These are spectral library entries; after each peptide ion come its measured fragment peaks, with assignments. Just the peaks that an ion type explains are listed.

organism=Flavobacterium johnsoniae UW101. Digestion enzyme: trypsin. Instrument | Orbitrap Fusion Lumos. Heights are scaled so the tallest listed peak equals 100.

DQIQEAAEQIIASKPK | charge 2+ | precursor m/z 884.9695
147.112	7	y1+
216.097	6	a2+
216.133	13	internal-SK
226.081	5	b2-H2O+
226.154	9	y2-H2O+
227.065	14	b2-NH3+
240.097	7	internal-QE-H2O
242.148	14	internal-QI
244.091	100	b2+
244.164	29	y2+
258.107	16	internal-QE
287.170	6	internal-ASK
329.144	17	internal-QEA
353.181	5	internal-IQE-H2O
357.175	17	b3+
371.190	11	internal-IQE
372.259	11	y3+
400.182	9	internal-QEAA
442.227	9	internal-IQEA
459.291	9	y4+
485.232	4	b4+
530.328	20	y5+
643.410	11	y6+
685.312	5	b6+
698.378	5	y13-NH3++
706.891	4	y13++
756.494	5	y7+
1013.592	12	y9+
1084.631	17	y10+
1155.664	28	y11+
1266.696	5	y12-H2O+
1284.708	17	y12+
1412.764	12	y13+
Match confidence: 99%